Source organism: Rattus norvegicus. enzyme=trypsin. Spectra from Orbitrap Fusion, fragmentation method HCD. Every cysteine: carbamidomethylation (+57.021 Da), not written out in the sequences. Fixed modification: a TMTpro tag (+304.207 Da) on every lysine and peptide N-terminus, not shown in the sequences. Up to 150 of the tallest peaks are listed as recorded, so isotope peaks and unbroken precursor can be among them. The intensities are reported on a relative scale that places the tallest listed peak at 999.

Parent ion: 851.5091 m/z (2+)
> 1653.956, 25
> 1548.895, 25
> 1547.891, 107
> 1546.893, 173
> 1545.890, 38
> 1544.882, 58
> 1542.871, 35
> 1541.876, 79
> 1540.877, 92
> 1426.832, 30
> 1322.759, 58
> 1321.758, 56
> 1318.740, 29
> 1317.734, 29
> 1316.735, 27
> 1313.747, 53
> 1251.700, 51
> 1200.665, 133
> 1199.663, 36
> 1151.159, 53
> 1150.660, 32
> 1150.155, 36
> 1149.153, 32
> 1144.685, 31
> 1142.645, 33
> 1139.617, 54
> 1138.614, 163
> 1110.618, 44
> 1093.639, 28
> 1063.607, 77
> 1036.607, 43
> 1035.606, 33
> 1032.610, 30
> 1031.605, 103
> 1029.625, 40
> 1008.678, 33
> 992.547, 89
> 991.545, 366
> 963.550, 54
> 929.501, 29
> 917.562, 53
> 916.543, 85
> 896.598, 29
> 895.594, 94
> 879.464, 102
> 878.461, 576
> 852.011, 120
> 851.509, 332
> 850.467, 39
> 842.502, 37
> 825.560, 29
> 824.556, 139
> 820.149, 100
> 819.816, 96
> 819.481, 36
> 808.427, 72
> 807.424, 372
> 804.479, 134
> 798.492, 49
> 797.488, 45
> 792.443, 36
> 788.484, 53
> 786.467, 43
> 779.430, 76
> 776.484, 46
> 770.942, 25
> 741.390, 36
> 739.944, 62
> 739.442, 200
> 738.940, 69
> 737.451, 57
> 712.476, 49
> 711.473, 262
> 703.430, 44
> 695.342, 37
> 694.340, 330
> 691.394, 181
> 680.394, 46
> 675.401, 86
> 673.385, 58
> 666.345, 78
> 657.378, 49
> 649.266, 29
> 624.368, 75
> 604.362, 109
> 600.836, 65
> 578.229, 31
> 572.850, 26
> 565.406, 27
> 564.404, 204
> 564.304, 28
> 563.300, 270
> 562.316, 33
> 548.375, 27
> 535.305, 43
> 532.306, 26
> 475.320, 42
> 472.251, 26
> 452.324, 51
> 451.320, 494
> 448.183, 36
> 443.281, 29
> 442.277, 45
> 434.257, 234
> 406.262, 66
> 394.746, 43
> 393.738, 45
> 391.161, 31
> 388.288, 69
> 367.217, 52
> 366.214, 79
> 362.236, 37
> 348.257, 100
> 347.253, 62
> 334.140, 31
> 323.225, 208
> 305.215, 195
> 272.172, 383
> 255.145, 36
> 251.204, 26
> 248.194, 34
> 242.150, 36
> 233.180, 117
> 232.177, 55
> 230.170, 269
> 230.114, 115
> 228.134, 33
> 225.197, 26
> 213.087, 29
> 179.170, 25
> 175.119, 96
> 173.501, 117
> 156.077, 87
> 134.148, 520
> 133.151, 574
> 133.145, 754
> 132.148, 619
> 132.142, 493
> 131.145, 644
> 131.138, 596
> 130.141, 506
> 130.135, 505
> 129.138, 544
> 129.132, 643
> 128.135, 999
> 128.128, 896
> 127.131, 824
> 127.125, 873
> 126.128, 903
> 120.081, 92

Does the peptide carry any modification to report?
Nope.

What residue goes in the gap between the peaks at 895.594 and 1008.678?
Spacing 113.084 -> leucine or isoleucine (L/I), residue mass 113.084.

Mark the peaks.
451.320 = y1+ | 564.404 = y2+ | 711.473 = y3+ | 824.556 = y4+ | 895.594 = y5+ | 1008.678 = y6+ | 434.257 = b1+ | 563.300 = b2+ | 694.340 = b3+ | 807.424 = b4+ | 878.461 = b5+ | 991.545 = b6+ | 1138.614 = b7+ | 1251.700 = b8+ | 406.262 = a1+ | 535.305 = a2+ | 666.345 = a3+ | 779.430 = a4+ | 850.467 = a5+ | 963.550 = a6+ | 1110.618 = a7+ | 842.502 = prec-H2O++ | 851.509 = prec++ | 120.081 = immonium F | 305.215 = tag ion | 126.128 = reporter | 127.125 = reporter | 127.131 = reporter | 128.128 = reporter | 128.135 = reporter | 129.132 = reporter | 129.138 = reporter | 130.135 = reporter | 130.141 = reporter | 131.138 = reporter | 131.145 = reporter | 132.142 = reporter | 132.148 = reporter | 133.145 = reporter | 133.151 = reporter | 134.148 = reporter | 452.324 = y1+ iso1 | 564.304 = b2+ iso1 | 565.406 = y2+ iso1 | 695.342 = b3+ iso1 | 712.476 = y3+ iso1 | 808.427 = b4+ iso1 | 825.560 = y4+ iso1 | 852.011 = prec++ iso1 | 879.464 = b5+ iso1 | 896.598 = y5+ iso1 | 992.547 = b6+ iso1 | 1139.617 = b7+ iso1

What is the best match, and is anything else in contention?
EEMLALFLK
ID confidence: very high, 99%
Lower-ranked matches: none close

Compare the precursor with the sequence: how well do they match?
By calculation the m/z is 851.5089, which means an error of +0.3 ppm.